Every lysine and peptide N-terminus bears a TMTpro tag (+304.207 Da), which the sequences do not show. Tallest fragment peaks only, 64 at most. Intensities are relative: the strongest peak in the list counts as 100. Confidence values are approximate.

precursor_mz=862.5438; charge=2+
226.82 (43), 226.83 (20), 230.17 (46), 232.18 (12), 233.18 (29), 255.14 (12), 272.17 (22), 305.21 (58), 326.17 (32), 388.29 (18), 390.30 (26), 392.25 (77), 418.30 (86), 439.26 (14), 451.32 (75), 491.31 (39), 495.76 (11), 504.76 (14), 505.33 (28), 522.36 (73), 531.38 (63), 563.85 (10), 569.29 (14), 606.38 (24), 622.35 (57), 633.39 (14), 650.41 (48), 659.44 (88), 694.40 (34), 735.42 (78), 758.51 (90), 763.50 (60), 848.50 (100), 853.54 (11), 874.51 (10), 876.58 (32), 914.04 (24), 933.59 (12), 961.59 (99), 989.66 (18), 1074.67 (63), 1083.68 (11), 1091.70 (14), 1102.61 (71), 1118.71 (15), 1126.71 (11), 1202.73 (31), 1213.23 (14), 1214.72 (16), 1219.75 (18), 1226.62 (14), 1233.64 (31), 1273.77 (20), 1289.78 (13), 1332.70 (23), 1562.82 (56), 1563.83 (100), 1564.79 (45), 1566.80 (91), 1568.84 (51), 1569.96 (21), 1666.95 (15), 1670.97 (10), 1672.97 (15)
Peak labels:
305.21 tag ion
392.25 b1
451.32 y1
505.33 b2
522.36 y2
606.38 b3
633.39 y3-NH3
650.41 y3
735.42 b4
763.50 y4
848.50 b5
853.54 precursor-H2O(2+)
876.58 y5
933.59 a6
961.59 b6
989.66 y6
1074.67 b7
1118.71 y7
1202.73 b8
1219.75 y8
1273.77 b9
Putative peptide: SLTELLLQAK (confidence 99%)
Monoisotopic mass: 1723.0741 Da | Precursor mass error: -0.6 ppm | Share of listed intensity explained: 40% | Backbone bonds with an ion: 9 of 9 | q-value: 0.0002

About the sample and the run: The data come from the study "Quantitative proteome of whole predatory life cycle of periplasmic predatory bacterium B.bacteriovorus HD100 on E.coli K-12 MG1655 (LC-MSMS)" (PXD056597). The sample material stems from Bdellovibrio bacteriovorus HD100. Experimental condition: strain: HD100 and K-12 MG1655; material: cell pellet; genotype: wild type; medium: Ca/HEPES buffer. Digested with trypsin. Instrument: Orbitrap Fusion Lumos.